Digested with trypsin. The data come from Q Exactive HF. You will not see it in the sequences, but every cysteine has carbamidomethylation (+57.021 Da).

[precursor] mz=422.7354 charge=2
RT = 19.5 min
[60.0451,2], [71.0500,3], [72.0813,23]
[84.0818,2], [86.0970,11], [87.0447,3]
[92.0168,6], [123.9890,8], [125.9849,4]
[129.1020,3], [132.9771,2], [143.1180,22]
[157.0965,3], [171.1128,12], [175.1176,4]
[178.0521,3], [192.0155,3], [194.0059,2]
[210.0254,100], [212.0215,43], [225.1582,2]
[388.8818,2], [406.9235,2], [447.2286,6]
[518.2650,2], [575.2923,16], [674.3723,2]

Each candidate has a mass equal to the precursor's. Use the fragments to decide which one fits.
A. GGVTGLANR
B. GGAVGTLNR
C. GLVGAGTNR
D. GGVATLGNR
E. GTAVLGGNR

C. The b and y ions that match come to 1 for A, 1 for B, 5 for C, 1 for D and 1 for E.

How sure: 99%
Peak labels: [(72.0813, "immonium V"), (86.0970, "immonium L/I"), (143.1180, "a2+"), (171.1128, "b2+"), (175.1176, "y1+"), (447.2286, "y4+"), (518.2650, "y5+"), (575.2923, "y6+")]